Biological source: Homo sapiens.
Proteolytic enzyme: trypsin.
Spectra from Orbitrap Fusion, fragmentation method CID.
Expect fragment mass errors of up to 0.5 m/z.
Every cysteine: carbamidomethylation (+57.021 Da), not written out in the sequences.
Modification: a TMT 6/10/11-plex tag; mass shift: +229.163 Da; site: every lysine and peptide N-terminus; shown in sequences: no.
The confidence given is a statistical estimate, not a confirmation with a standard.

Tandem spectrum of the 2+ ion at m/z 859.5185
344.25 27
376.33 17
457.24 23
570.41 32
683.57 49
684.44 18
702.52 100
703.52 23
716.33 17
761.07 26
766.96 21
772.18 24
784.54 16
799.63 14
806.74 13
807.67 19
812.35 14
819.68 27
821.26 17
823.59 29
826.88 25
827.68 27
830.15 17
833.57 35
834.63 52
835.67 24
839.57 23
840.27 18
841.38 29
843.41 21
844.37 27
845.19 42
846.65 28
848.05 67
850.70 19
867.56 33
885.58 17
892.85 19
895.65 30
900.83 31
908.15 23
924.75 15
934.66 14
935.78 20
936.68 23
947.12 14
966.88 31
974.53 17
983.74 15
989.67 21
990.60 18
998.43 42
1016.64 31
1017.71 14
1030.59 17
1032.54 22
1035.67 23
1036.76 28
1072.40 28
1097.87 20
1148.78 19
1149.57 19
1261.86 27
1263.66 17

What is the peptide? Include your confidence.
1) NIILTTMPAGTK (very high)

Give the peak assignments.
376.33 -> y_1, 702.52 -> y_5, 833.57 -> y_6, 934.66 -> y_7, 1035.67 -> y_8, 1148.78 -> y_9, 1261.86 -> y_10, 344.25 -> b_1, 457.24 -> b_2, 570.41 -> b_3, 683.57 -> b_4, 784.54 -> b_5, 885.58 -> b_6, 1016.64 -> b_7, 867.56 -> b_6-H2O, 850.70 -> p-H2O^2, 684.44 -> b_4 13C, 703.52 -> y_5 13C, 1017.71 -> b_7 13C

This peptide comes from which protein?
Nuclear factor related to kappa-B-binding protein (NFRKB, Q6P4R8), residues 1220 to 1231.

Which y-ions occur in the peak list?
y1, y5, y6, y7, y8, y9 and y10.

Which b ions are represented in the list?
b1, b2, b3, b4, b5, b6 and b7.